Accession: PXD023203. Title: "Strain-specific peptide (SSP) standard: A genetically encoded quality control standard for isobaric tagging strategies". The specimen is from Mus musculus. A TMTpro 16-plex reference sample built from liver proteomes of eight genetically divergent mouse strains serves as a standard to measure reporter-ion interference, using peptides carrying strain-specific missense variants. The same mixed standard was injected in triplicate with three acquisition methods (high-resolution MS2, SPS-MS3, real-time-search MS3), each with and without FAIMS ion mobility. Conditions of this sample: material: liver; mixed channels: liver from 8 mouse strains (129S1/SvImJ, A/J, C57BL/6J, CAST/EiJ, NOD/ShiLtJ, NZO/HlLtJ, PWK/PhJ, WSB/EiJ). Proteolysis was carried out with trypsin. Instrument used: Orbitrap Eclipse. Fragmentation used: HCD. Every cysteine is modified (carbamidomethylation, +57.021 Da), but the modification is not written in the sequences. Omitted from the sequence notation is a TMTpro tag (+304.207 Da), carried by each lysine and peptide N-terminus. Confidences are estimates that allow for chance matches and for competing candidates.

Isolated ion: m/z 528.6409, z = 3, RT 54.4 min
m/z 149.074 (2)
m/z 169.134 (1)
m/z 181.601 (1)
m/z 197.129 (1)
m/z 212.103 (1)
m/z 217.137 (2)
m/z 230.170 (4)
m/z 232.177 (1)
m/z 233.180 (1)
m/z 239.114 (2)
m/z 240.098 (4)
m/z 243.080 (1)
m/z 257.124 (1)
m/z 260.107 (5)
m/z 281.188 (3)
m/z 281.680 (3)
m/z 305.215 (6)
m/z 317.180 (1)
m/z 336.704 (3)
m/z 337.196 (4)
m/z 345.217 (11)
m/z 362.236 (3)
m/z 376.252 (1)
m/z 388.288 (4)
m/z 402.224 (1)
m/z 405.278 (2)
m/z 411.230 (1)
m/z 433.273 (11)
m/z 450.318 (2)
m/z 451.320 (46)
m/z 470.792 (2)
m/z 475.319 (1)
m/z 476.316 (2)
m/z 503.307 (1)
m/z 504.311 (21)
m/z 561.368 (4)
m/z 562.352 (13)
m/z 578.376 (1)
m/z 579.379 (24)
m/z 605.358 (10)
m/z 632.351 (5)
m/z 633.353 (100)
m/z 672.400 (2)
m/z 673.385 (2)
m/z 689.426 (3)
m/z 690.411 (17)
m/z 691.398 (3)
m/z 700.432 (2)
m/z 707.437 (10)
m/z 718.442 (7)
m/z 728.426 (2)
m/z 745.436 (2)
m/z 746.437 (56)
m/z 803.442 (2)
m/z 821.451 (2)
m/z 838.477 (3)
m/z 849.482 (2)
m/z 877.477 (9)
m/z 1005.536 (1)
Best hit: GAAELMQQK
Probability: 99%
Elemental formula: C56[13C]14H120N14[15N]4O20S
Error: +0.7 ppm
Matched intensity: 82%
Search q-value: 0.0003
Protein match: Betaine--homocysteine S-methyltransferase 1 (Bhmt, O35490)
Location: 378-386
Species: Mus musculus
Residues the ladder does not order: none
Assignments:
257.12,internal-QQ
260.11,internal-MQ
281.68,y2-NH3++
305.22,intact tag
362.24,b1
405.28,a2
411.23,y4-NH3++
433.27,b2
451.32,y1
476.32,a3
504.31,b3
561.37,y2-H2O
562.35,y2-NH3
579.38,y2
605.36,a4
633.35,b4
689.43,y3-H2O
690.41,y3-NH3
707.44,y3
718.44,a5
728.43,b5-H2O
746.44,b5
821.45,y4-NH3
838.48,y4
849.48,a6
877.48,b6
1005.54,b7